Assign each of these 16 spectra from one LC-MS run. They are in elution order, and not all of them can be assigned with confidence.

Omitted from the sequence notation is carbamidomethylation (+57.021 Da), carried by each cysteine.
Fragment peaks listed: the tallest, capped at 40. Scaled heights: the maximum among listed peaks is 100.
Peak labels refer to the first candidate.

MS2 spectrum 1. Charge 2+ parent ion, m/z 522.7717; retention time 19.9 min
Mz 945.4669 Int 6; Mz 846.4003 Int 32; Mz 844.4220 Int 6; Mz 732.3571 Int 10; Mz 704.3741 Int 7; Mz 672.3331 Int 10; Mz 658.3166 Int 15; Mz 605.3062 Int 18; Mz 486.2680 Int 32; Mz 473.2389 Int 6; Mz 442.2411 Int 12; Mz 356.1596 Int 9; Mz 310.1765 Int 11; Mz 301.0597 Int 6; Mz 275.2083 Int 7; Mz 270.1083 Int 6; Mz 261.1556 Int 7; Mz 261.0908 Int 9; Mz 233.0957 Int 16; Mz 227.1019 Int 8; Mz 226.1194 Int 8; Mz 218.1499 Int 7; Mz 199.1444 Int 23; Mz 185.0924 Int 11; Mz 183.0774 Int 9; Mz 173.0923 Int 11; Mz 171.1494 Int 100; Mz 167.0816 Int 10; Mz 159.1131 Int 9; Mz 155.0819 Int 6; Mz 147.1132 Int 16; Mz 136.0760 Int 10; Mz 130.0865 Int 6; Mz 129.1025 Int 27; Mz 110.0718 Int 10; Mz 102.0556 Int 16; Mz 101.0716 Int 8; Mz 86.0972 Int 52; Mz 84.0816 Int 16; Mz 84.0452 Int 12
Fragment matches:
y1 +K	147.1132
y2 +Y	310.1765
y3 +Y	473.2389
y6 +GTT	732.3571
y7 +N	846.4003
y8 +V	945.4669
b2 +VV	199.1444
y1-H2O	129.1025
y1-NH3	130.0865
a2	171.1494
immonium K-NH3	84.0816
immonium Y	136.0760
Ranked matches:
1. VVNGTTYYK: confident

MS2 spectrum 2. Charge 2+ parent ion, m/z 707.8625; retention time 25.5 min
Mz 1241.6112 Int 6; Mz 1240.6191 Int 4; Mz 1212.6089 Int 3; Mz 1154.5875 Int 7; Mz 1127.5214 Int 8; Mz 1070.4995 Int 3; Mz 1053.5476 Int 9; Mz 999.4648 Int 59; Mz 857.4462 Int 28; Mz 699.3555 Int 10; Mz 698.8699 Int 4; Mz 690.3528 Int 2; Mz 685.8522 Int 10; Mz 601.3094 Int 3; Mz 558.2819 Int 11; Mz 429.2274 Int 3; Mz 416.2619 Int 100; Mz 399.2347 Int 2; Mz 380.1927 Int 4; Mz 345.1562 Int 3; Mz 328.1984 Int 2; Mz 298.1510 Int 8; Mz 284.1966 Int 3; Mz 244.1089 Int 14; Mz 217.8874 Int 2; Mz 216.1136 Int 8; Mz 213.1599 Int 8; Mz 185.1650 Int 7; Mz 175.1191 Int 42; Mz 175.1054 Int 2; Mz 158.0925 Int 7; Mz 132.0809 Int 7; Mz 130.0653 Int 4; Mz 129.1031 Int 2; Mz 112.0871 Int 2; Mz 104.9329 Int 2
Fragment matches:
y1 +R	175.1191
y4 +AGI	416.2619
y8	857.4462
y8²⁺	429.2274
b2 +GW	244.1089
b3 +T	345.1562
b5 +GR	558.2819
b9	999.4648
b10 +A	1070.4995
b11 +G	1127.5214
b12 +I	1240.6191
y1-NH3	158.0925
y3-NH3	328.1984
y4-NH3	399.2347
y10-NH3	1053.5476
y11-NH3	1154.5875
a2	216.1136
a12	1212.6089
precursor-NH3²⁺	699.3555
immonium R-NH3	112.0871
Ranked matches:
1. GWTGRPTQDAGIR: confident

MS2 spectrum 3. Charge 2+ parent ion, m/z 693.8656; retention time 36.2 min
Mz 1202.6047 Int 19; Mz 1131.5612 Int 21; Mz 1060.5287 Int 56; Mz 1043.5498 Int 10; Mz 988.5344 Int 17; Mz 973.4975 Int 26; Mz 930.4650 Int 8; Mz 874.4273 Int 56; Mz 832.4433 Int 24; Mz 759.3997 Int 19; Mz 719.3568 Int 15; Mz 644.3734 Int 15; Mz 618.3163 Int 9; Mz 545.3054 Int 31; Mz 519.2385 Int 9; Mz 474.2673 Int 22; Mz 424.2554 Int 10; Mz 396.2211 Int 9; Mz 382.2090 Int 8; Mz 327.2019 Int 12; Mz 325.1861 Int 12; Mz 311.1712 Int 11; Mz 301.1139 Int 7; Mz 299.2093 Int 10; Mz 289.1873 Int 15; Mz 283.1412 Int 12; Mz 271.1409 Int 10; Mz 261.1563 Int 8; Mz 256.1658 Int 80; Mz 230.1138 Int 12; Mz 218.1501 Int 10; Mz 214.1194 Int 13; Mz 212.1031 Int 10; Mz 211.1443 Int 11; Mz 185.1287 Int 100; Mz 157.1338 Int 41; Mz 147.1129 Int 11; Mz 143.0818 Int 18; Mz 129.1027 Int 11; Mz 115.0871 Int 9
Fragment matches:
y1 +K	147.1129
y2 +A	218.1501
y3 +A	289.1873
y5 +GQ	474.2673
y6 +A	545.3054
y7 +V	644.3734
y8 +D	759.3997
y9 +D	874.4273
y10 +V	973.4975
y11 +S	1060.5287
y12 +A	1131.5612
y13 +A	1202.6047
b2 +IA	185.1287
b3 +A	256.1658
b4 +A	327.2019
y1-H2O	129.1027
b5-H2O	396.2211
a2	157.1338
a4	299.2093
int(AA-CO)	115.0871
int(AA)	143.0818
int(AAS-H2O)	212.1031
int(AAA)	214.1194
int(AAS)	230.1138
int(QAA)	271.1409
Ranked matches:
1. IAAASVDDVAGQAAK: confident

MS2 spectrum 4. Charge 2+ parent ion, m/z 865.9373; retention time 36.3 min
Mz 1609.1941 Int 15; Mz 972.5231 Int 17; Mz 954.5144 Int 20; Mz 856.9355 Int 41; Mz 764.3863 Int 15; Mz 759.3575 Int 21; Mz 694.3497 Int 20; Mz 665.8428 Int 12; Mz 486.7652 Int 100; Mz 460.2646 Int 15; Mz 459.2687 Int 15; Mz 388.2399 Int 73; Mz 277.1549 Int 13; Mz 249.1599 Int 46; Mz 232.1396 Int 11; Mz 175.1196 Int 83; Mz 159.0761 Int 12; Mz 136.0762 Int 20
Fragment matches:
y1 +R	175.1196
y3 +GR	388.2399
y9	972.5231
y9²⁺	486.7652
y13²⁺	665.8428
b8	759.3575
y9-H2O	954.5144
precursor-H2O²⁺	856.9355
int(TG)	159.0761
Ranked matches:
1. ITGETAADGVELADGRR: probable

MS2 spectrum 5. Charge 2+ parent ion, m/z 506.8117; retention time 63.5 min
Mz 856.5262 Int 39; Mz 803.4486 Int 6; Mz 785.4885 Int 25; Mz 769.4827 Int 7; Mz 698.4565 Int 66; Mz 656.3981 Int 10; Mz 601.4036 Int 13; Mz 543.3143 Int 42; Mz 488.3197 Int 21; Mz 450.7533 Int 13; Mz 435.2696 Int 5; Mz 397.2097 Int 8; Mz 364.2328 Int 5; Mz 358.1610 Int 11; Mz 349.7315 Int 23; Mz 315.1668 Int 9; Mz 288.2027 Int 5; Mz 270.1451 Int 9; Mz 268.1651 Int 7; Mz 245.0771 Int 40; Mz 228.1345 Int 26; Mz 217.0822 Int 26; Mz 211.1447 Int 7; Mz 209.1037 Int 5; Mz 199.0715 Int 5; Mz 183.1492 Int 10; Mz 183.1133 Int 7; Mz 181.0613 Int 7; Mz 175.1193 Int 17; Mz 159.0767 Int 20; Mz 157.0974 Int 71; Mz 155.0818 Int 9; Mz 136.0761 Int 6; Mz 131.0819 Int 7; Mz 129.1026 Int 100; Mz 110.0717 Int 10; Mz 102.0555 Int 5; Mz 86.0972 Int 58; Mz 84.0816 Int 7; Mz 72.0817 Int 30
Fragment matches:
y1 +R	175.1193
y2 +I	288.2027
y4 +TV	488.3197
y5 +L	601.4036
y6 +P	698.4565
y6²⁺	349.7315
y7 +S	785.4885
y8 +A	856.5262
b2 +GV	157.0974
b3 +A	228.1345
b4 +S	315.1668
a2	129.1026
int(AS-CO)	131.0819
int(AS)	159.0767
int(PL-CO)	183.1492
int(PL)	211.1447
immonium V	72.0817
immonium L/I	86.0972
Ranked matches:
1. GVASPLTVIR: confident
Probable second peptide in the scan: DELLPGLEK (2+, m/z 507.28): b2 245.0771, b3 358.1610, y5 543.3143, y6 656.3981, y7 769.4827

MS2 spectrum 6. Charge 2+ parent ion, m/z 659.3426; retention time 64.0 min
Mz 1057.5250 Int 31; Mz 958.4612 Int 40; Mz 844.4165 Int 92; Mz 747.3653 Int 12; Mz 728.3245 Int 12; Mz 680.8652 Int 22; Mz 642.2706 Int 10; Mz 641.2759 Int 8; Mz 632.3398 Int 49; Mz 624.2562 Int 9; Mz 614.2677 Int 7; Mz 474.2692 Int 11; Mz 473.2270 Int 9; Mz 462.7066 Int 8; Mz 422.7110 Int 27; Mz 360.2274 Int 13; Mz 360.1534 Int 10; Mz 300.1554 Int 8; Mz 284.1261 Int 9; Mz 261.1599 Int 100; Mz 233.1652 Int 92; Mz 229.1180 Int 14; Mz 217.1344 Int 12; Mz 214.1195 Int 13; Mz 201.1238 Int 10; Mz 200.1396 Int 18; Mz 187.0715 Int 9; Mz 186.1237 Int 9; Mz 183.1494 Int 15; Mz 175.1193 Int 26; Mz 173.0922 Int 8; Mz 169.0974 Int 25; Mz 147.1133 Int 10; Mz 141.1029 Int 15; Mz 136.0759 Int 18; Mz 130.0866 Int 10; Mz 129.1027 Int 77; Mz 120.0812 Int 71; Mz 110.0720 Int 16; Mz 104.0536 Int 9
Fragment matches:
y1 +R	175.1193
y6	632.3398
y7 +D	747.3653
y8²⁺ +P	422.7110
y9 +N	958.4612
y10 +V	1057.5250
b2 +FL	261.1599
b3 +V	360.2274
b4 +N	474.2692
b8	844.4165
a2	233.1652
int(VN-CO)	186.1237
int(GE)	187.0715
int(VN)	214.1195
int(LGE)	300.1554
immonium F	120.0812
Ranked matches:
1. FLVNPDGTLGER: confident

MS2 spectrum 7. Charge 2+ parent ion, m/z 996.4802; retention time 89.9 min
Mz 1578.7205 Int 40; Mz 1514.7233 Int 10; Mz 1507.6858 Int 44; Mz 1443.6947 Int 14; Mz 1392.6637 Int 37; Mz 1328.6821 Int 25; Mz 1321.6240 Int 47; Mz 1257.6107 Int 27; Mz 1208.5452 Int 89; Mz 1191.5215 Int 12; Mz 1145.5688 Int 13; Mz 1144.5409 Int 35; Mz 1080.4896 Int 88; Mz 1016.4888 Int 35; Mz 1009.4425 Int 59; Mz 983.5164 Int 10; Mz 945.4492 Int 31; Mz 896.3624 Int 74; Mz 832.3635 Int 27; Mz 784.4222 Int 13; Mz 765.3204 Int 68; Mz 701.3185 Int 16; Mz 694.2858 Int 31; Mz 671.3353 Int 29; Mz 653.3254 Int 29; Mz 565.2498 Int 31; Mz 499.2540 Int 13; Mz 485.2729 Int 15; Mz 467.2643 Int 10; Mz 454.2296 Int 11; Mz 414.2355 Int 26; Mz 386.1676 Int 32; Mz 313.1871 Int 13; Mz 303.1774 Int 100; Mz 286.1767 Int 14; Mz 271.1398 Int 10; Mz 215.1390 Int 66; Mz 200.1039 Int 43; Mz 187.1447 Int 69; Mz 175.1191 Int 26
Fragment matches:
y1 +R	175.1191
y2 +Q	303.1774
y5 +EM(ox)D	694.2858
y6 +A	765.3204
y7 +M	896.3624
y8 +L	1009.4425
y9 +A	1080.4896
y10 +Q	1208.5452
y11 +L	1321.6240
y12 +A	1392.6637
y13 +D	1507.6858
y14 +A	1578.7205
b2 +TL	215.1390
b3 +A	286.1767
b4 +Q	414.2355
b5 +A	485.2729
b7 +DA	671.3353
b8 +L	784.4222
b10 +QA	983.5164
y6-CH4SO	701.3185
y7-CH4SO	832.3635
y8-CH4SO	945.4492
y9-CH4SO	1016.4888
y10-CH4SO	1144.5409
y10-NH3	1191.5215
y13-CH4SO	1443.6947
y14-CH4SO	1514.7233
b5-H2O	467.2643
b7-H2O	653.3254
a2	187.1447
int(AQ)	200.1039
int(AQA)	271.1398
int(LAQ)	313.1871
int(AQAD)	386.1676
Ranked matches:
1. TLAQADALQALMAEM(ox)DQR: confident

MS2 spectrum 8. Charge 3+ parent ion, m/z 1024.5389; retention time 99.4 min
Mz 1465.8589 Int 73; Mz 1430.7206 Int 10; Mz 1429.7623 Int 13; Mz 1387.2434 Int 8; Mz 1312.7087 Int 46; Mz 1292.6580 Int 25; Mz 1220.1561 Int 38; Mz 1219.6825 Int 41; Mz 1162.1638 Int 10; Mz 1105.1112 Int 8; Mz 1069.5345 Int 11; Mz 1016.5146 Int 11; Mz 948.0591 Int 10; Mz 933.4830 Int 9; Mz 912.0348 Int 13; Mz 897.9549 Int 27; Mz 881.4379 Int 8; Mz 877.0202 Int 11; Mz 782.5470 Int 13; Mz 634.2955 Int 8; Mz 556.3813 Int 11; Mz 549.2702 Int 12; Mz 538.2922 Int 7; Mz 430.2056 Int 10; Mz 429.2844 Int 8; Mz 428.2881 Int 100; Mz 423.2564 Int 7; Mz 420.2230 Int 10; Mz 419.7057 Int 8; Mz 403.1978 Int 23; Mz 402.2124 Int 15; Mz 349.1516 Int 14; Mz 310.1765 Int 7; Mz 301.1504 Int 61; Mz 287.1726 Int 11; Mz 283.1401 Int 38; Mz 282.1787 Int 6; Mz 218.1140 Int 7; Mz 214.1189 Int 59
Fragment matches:
y4	428.2881
y5 +K	556.3813
y7 +LL	782.5470
y14	1465.8589
y18²⁺	912.0348
y22²⁺	1105.1112
y23²⁺ +N	1162.1638
y24²⁺ +D	1219.6825
y25²⁺ +W	1312.7087
y27²⁺ +SF	1429.7623
b2 +VN	214.1189
b3 +S	301.1504
b5 +FW	634.2955
b3-H2O	283.1401
b4-H2O	430.2056
int(PLA)	282.1787
int(TGK)	287.1726
int(NSF)	349.1516
Ranked matches:
1. VNSFWDNSDLAATGKPSGAELELLKPLAK: probable

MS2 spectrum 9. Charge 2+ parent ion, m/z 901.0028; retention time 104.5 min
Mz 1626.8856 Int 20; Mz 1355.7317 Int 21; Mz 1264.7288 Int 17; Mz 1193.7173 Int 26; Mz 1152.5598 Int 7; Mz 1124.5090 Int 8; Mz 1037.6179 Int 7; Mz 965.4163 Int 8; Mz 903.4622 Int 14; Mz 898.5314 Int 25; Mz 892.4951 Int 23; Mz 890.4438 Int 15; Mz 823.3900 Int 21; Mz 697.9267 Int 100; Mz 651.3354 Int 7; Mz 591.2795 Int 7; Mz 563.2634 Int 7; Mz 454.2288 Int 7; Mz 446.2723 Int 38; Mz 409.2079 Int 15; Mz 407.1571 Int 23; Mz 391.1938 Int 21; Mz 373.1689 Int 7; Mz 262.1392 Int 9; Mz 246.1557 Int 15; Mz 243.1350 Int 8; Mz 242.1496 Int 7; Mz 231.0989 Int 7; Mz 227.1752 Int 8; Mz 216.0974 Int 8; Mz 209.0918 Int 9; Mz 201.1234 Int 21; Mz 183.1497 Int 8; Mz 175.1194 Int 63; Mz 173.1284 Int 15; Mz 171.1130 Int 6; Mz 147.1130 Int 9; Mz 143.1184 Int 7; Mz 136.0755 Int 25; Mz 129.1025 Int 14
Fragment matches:
y1 +R	175.1194
y2 +A	246.1557
y4 +SL	446.2723
y8	898.5314
y13²⁺	697.9267
b4	407.1571
b6 +LA	591.2795
b9 +GVR	903.4622
b13	1355.7317
b16 +SLA	1626.8856
y9-NH3	1037.6179
y12-NH3	1264.7288
precursor-NH3²⁺	892.4951
int(SL-CO)	173.1284
int(SL)	201.1234
int(LL)	227.1752
int(LAG)	242.1496
int(LE)	243.1350
immonium Y	136.0755
Ranked matches:
1. AGYDLAGVRPLLESLAR: probable

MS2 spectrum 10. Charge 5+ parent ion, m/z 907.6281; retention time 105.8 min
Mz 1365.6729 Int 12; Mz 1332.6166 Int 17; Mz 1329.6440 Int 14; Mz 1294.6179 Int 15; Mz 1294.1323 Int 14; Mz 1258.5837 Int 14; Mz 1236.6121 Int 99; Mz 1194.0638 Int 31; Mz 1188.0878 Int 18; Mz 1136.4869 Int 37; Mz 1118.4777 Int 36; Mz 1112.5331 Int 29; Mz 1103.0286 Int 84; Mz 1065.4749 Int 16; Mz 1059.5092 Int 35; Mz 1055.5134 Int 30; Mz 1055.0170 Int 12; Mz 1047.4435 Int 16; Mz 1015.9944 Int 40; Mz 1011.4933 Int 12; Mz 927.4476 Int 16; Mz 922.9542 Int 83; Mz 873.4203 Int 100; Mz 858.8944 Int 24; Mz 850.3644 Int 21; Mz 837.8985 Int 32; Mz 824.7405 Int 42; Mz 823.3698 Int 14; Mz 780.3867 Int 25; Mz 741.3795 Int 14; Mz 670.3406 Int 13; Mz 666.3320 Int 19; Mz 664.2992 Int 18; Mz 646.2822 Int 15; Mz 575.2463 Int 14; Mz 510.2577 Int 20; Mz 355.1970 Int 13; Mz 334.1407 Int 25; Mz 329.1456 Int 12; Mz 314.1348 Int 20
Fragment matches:
y28³⁺	1112.5331
b10	1055.5134
b25²⁺	1365.6729
Ranked matches:
1. GDPDLAMLIESGPAHPVSLM(ox)HLIYRHADYESASKDYEFSR: unlikely
2. GDPDLAM(ox)LIESGPAHPVSLMHLIYRHADYESASKDYEFSR: unlikely
Too few site-determining ions to place the modification firmly.

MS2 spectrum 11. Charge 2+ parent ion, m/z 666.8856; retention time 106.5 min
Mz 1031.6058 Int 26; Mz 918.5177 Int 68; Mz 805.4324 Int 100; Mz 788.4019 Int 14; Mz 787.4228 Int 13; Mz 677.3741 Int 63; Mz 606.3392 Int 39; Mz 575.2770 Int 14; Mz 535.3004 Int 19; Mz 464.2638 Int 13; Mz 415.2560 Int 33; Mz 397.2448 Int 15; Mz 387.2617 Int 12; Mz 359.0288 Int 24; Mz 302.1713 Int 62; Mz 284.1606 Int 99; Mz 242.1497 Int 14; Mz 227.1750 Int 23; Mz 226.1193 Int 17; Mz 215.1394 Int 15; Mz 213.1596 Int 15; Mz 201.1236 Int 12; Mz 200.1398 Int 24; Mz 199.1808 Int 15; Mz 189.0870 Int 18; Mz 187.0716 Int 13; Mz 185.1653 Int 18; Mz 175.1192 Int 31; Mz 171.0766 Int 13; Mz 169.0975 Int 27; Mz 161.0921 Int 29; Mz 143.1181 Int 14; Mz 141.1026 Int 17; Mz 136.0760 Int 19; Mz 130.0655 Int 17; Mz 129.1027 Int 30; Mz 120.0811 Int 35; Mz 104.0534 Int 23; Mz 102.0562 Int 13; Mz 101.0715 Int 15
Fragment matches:
y1 +R	175.1192
y4 +AFA	464.2638
y5 +A	535.3004
y6 +A	606.3392
y7 +A	677.3741
y8 +Q	805.4324
y9 +L	918.5177
y10 +L	1031.6058
b2 +ST	189.0870
b3 +L	302.1713
b4 +L	415.2560
y8-NH3	788.4019
b2-H2O	171.0766
b3-H2O	284.1606
b4-H2O	397.2448
a2	161.0921
a4	387.2617
int(LL-CO)	199.1808
int(TL)	215.1394
int(LL)	227.1750
int(LQ)	242.1497
immonium Q	101.0715
immonium F	120.0811
Ranked matches:
1. STLLLQAAAAFAR: confident

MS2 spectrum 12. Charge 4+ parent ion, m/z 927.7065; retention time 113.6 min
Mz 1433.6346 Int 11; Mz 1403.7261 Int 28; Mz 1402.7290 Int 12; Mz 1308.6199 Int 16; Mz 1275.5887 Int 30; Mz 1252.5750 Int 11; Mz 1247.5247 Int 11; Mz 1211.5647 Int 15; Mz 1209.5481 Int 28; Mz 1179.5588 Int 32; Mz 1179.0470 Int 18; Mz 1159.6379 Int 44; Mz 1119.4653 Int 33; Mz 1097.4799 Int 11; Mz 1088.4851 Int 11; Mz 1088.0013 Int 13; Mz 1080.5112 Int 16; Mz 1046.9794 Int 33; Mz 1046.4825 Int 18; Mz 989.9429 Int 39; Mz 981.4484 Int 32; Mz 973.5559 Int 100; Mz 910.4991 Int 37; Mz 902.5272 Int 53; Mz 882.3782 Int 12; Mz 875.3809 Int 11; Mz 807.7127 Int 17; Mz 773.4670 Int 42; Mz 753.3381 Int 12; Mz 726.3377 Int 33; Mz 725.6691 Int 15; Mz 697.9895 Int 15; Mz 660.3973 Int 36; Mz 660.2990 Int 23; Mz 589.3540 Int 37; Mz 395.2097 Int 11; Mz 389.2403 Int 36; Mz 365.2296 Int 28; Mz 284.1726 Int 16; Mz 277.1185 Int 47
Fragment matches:
y3 +LEK	389.2403
y5 +SI	589.3540
y6 +A	660.3973
y7 +I	773.4670
y8 +E	902.5272
y9 +A	973.5559
y10 +W	1159.6379
y12 +DQ	1402.7290
b8	910.4991
b18²⁺	989.9429
b18³⁺	660.2990
b19²⁺ +L	1046.4825
b19³⁺	697.9895
b22³⁺ +TLD	807.7127
b20-H2O²⁺	1088.0013
b20-NH3²⁺	1088.4851
b19²⁺ 13C	1046.9794
Ranked matches:
1. KGDM(ox)VLLHGCCHNPTGANLTLDQWAEIASILEK: probable
Probable second peptide in the scan: GMETEVEVVEGMQFDR (2+, m/z 928.42): y6 753.3381, b8 875.3809, y7 882.3782, y8 981.4484, y9 1080.5112

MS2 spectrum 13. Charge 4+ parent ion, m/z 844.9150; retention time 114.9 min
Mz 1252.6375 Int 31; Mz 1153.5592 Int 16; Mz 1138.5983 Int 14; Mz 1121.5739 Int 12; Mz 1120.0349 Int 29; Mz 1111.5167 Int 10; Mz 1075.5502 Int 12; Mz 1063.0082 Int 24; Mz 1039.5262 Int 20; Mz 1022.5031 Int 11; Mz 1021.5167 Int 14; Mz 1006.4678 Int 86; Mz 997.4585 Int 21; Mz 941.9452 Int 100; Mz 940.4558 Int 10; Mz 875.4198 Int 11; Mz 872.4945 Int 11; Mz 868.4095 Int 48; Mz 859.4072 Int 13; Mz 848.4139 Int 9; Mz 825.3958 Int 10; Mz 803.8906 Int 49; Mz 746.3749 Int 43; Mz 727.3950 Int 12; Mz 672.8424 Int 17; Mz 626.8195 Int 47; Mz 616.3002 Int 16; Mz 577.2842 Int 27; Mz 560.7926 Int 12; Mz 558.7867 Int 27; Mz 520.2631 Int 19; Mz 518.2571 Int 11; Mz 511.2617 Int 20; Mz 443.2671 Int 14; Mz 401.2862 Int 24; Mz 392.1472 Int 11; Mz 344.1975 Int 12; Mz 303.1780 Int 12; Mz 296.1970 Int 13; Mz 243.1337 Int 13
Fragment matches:
y3 +ILR	401.2862
y7	872.4945
y9²⁺ +ED	558.7867
y10²⁺ +D	616.3002
y11²⁺ +L	672.8424
y12²⁺ +F	746.3749
y13²⁺ +D	803.8906
y14²⁺ +E	868.4095
y15²⁺ +F	941.9452
y16²⁺ +E	1006.4678
y17²⁺ +I	1063.0082
y18²⁺ +N	1120.0349
b3 +VPV	296.1970
b4 +F	443.2671
b10	1039.5262
b10²⁺	520.2631
b11 +V	1138.5983
b12 +N	1252.6375
b12²⁺	626.8195
y14-H2O²⁺	859.4072
y16-H2O²⁺	997.4585
y18-NH3²⁺	1111.5167
b10-H2O	1021.5167
b10-H2O²⁺	511.2617
b11-H2O²⁺	560.7926
int(IE)	243.1337
int(PVF)	344.1975
int(FED)	392.1472
Ranked matches:
1. VPVFVGHSESVNIEFEDFLDEDEARDILR: confident

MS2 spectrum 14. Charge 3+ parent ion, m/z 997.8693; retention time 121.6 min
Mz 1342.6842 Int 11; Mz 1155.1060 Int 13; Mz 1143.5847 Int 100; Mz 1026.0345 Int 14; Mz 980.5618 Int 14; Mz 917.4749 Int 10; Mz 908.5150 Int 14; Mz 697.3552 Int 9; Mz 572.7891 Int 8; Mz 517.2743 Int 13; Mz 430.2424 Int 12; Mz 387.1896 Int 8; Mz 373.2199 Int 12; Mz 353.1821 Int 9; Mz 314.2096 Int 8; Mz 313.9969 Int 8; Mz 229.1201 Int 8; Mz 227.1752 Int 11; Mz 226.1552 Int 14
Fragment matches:
y3 +PWK	430.2424
y4 +S	517.2743
y7 +TLW	917.4749
y9 +PE	1143.5847
y11 +AQ	1342.6842
y17²⁺	1026.0345
b2 +LL	227.1752
int(PK)	226.1552
Ranked matches:
1. LLPTSTAGSLPKPSWLAQPETLWSPWK: probable

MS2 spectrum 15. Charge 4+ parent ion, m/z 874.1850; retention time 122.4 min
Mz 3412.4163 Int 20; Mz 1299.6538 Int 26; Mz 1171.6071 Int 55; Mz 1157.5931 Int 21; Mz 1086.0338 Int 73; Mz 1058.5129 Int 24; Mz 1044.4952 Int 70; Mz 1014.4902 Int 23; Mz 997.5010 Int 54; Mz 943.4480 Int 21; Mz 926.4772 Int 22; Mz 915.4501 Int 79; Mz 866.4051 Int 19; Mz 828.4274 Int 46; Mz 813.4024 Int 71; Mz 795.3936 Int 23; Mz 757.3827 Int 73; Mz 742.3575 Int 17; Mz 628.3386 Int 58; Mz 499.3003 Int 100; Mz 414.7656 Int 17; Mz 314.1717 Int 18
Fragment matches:
y4	499.3003
y5 +E	628.3386
y6 +E	757.3827
y7 +A	828.4274
y8 +S	915.4501
y9 +E	1044.4952
y10 +L	1157.5931
y12 +AA	1299.6538
y20²⁺	1086.0338
b3 +LAE	314.1717
b7	742.3575
b8 +A	813.4024
b9 +I	926.4772
b10 +A	997.5010
b8-H2O	795.3936
Ranked matches:
1. LAEEAVEAIAASPAPPTFDNTVAALESAEEPLNR: probable

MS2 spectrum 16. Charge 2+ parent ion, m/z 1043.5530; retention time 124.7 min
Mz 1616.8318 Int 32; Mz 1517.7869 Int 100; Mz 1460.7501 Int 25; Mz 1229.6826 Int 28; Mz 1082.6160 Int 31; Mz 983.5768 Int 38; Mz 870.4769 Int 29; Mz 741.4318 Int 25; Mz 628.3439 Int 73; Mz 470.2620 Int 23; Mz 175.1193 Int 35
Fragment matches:
y1 +R	175.1193
y6	628.3439
y7 +L	741.4318
y8 +E	870.4769
y10 +VI	1082.6160
y11 +F	1229.6826
y13 +CA	1460.7501
y14 +G	1517.7869
y15 +V	1616.8318
b5	470.2620
Ranked matches:
1. LGAEVVGCAFVIELPELGGR: probable

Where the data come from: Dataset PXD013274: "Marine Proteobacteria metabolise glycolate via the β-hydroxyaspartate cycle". The biological material was derived from Paracoccus denitrificans PD1222. The study asks how marine Proteobacteria assimilate glyoxylate derived from glycolate, and proposes the β-hydroxyaspartate cycle. The proteome of Paracoccus denitrificans grown on glycolate was compared with growth on succinate, with four replicate cultures per carbon source. Experimental condition: strain: PD1222; material: cells; time: mid-exponential phase; extract: SDS lysate, tryptic peptides (SP3). Peptides were produced with trypsin as the protease. MS instrument: Q Exactive.